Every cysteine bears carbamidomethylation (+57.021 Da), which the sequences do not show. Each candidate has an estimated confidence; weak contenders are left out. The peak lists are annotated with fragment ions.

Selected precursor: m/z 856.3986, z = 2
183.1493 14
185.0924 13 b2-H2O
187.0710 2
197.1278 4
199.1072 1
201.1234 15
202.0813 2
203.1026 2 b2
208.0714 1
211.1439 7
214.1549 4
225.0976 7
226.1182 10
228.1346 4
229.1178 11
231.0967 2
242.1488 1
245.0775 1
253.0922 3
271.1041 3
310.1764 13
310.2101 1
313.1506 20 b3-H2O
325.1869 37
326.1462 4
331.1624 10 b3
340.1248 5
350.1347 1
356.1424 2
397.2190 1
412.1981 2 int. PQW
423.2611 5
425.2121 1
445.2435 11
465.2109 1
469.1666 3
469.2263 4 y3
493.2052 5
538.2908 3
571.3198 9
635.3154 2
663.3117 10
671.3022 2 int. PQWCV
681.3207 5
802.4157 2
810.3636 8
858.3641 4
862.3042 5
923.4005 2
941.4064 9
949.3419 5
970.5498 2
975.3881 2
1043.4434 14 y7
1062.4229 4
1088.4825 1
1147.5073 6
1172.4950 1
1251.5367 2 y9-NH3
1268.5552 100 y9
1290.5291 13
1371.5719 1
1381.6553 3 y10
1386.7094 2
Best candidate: TTQIPQWCVEYMR
Est. probability: 0.90
Modified residues: only the fixed ones | Precursor error: -1.8 ppm | Intensity explained: 38% | Source protein: ATP-dependent RNA helicase DHX15 (DHX15, O43143) | Protein positions: 167-179 | Observed mass: 1710.783 Da

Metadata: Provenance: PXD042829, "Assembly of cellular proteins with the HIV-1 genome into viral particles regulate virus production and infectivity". Species: Homo sapiens. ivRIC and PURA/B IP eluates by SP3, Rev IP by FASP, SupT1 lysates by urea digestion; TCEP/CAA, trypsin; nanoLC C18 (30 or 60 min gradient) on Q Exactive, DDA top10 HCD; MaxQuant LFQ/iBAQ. Conditions of this sample: strain: SupT1; material: whole-cell lysate; dataset: whole-cell proteome. The peptides result from digestion with trypsin. The instrument was Q Exactive. The peak lists were processed by MaxQuant, which moves fragments of known charge to their 1+ m/z.